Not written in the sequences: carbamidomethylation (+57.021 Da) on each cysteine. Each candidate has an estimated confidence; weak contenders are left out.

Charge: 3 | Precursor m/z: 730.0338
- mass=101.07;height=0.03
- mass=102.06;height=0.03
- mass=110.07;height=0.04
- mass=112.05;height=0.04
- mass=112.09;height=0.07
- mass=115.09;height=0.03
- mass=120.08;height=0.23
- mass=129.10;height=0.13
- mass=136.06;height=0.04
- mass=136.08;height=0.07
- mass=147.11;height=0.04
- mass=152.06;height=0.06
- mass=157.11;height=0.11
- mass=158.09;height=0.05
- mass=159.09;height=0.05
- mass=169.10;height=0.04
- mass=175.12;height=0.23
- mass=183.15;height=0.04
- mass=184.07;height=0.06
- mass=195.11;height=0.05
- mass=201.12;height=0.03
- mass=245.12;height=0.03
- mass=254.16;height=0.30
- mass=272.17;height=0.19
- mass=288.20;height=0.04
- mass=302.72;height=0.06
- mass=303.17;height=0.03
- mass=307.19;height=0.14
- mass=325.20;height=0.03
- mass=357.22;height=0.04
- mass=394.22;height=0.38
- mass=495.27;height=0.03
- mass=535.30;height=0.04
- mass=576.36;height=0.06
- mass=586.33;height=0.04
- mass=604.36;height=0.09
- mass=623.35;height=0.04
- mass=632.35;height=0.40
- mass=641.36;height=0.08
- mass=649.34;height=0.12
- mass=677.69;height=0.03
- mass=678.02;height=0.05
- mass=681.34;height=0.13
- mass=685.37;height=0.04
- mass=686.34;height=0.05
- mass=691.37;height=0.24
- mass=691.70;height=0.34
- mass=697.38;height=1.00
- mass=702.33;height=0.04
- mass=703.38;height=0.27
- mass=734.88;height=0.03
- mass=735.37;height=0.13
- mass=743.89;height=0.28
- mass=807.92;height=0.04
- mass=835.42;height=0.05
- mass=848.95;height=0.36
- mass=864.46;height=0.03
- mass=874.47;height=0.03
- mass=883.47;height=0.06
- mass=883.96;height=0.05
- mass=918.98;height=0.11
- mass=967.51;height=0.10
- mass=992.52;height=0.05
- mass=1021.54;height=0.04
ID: RPAS(+79.97)PLPPRDSVNSSAITSR, 99%
Monoisotopic mass: 2187.0797 Da; Mass error: -0.1 ppm; Explained intensity: 58%; Cleavages seen: 7 of 19; From protein: Uncharacterized protein (NCU01527, Q7RY63); Order not fixed by the main ion series: R1-P2, P5-L6, P7-D10, S11-V12, N13-S19
What each peak is:
- mass=101.07;height=0.03 none
- mass=102.06;height=0.03 none
- mass=110.07;height=0.04 none
- mass=112.05;height=0.04 none
- mass=112.09;height=0.07 imm. R-17
- mass=115.09;height=0.03 none
- mass=120.08;height=0.23 none
- mass=129.10;height=0.13 none
- mass=136.06;height=0.04 none
- mass=136.08;height=0.07 none
- mass=147.11;height=0.04 none
- mass=152.06;height=0.06 none
- mass=157.11;height=0.11 y1-18
- mass=158.09;height=0.05 y1-17
- mass=159.09;height=0.05 none
- mass=169.10;height=0.04 internal PA
- mass=175.12;height=0.23 y1
- mass=183.15;height=0.04 none
- mass=184.07;height=0.06 none
- mass=195.11;height=0.05 internal PP
- mass=201.12;height=0.03 none
- mass=245.12;height=0.03 y2-17
- mass=254.16;height=0.30 b2
- mass=272.17;height=0.19 none
- mass=288.20;height=0.04 none
- mass=302.72;height=0.06 none
- mass=303.17;height=0.03 none
- mass=307.19;height=0.14 b3-18
- mass=325.20;height=0.03 b3
- mass=357.22;height=0.04 none
- mass=394.22;height=0.38 b4-98
- mass=495.27;height=0.03 none
- mass=535.30;height=0.04 b10-98^2
- mass=576.36;height=0.06 none
- mass=586.33;height=0.04 none
- mass=604.36;height=0.09 b6-98
- mass=623.35;height=0.04 none
- mass=632.35;height=0.40 none
- mass=641.36;height=0.08 none
- mass=649.34;height=0.12 none
- mass=677.69;height=0.03 none
- mass=678.02;height=0.05 none
- mass=681.34;height=0.13 none
- mass=685.37;height=0.04 b13-98^2
- mass=686.34;height=0.05 none
- mass=691.37;height=0.24 none
- mass=691.70;height=0.34 none
- mass=697.38;height=1.00 prec-98^3
- mass=702.33;height=0.04 b6
- mass=703.38;height=0.27 y7-18
- mass=734.88;height=0.03 y14-18^2
- mass=735.37;height=0.13 y14-17^2
- mass=743.89;height=0.28 y14^2
- mass=807.92;height=0.04 b16-98^2
- mass=835.42;height=0.05 y8
- mass=848.95;height=0.36 y16^2
- mass=864.46;height=0.03 b17-98^2
- mass=874.47;height=0.03 none
- mass=883.47;height=0.06 y17-98^2
- mass=883.96;height=0.05 none
- mass=918.98;height=0.11 y18-98^2
- mass=967.51;height=0.10 y19-98^2
- mass=992.52;height=0.05 none
- mass=1021.54;height=0.04 y10

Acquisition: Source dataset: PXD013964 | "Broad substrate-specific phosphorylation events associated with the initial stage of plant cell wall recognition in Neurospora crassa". Species of origin: Neurospora crassa. Experimental condition: strain: FGSC 2489; genotype: wild type; medium: Vogel's salts, pre-grown on 2% sucrose; treatment: cellobiose; dose: 0.5%; time: 2 minute; extract: IMAC phosphopeptide enrichment. The protein sample was treated with trypsin for digestion. The instrument was Q Exactive.